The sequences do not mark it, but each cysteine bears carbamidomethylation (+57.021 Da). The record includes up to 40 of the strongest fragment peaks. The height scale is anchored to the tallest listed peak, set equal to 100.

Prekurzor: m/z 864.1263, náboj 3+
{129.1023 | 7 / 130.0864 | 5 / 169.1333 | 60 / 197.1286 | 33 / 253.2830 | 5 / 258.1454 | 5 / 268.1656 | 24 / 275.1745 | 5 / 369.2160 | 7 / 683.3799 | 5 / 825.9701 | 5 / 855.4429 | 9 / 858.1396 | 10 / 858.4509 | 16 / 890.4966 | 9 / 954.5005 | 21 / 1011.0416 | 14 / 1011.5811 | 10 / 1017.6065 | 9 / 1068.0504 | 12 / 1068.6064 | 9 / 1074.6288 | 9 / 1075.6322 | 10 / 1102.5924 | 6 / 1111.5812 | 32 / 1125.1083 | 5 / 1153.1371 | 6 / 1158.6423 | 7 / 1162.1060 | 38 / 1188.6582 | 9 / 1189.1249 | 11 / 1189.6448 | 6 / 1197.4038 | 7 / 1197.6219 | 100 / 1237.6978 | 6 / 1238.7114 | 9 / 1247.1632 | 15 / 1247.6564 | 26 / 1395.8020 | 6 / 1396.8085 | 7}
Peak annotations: y2 (275.1745), y16²⁺ (954.5005), y17²⁺ (1011.0416), y19²⁺ (1111.5812), y20²⁺ (1162.1060), y21²⁺ (1197.6219), y22²⁺ (1247.1632), b2 (197.1286), b3 (268.1656), b4 (369.2160), b7 (683.3799), y1-H2O (129.1023), y1-NH3 (130.0864), y2-NH3 (258.1454), a2 (169.1333), p-NH3³⁺ (858.4509), y22²⁺ M+1 (1247.6564)
Rank 1: PVATSNIQELQAQISRHEELAQK (0.90)
PTMs: none
Monoisotopic mass: 2589.3511 Da
Error: +2.3 ppm
Share of listed intensity explained: 69%
Cleavages seen: 7 of 22
Precursor neutral mass: 2589.357 Da

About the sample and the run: Species sampled: Homo sapiens. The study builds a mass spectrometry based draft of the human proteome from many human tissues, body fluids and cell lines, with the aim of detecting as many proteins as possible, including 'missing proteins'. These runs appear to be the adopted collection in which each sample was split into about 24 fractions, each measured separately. The enzyme used for digestion was trypsin. Fragmentation: HCD.